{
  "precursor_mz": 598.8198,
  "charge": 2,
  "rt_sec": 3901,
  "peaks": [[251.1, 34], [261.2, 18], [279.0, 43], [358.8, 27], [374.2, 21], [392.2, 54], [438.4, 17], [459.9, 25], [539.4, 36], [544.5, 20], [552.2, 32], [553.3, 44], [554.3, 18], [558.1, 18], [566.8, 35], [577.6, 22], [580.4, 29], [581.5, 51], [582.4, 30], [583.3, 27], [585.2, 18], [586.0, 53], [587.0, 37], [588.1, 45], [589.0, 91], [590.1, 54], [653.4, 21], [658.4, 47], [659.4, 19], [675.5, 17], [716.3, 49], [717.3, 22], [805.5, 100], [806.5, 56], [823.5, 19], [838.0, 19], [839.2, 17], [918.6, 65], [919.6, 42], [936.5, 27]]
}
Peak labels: 251.1 (a2); 261.2 (y2); 279.0 (b2); 374.2 (y3 or b3-H2O); 392.2 (b3); 459.9 (y8(2+)); 539.4 (b4); 544.5 (y5); 653.4 (b5); 658.4 (y6); 659.4 (y6 M+1); 805.5 (y7); 806.5 (y7 M+1); 823.5 (b7); 918.6 (y8); 919.6 (y8 M+1); 936.5 (b8)
Best match: DYLFNGLINK [almost certain, 99%]
Modified residues: none
Molecular formula: C56H85N13O16
Calculated mass: 1195.6237 Da
Mass error: +1.1 ppm
Matched intensity: 46%
Backbone bonds with an ion: 6 of 9
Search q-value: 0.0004
Protein: QueT transporter family protein (AX245_04740, A0A076Z4N9)
Protein's organism: Streptococcus agalactiae

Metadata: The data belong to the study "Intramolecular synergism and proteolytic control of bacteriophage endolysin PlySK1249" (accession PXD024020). Species in the dataset: Streptococcus agalactiae FSL S3-026 and Streptococcus dysgalactiae subsp. equisimilis SK1249. Proteins were subjected to digestion with trypsin. Fragment m/z values are accurate only to about 0.5.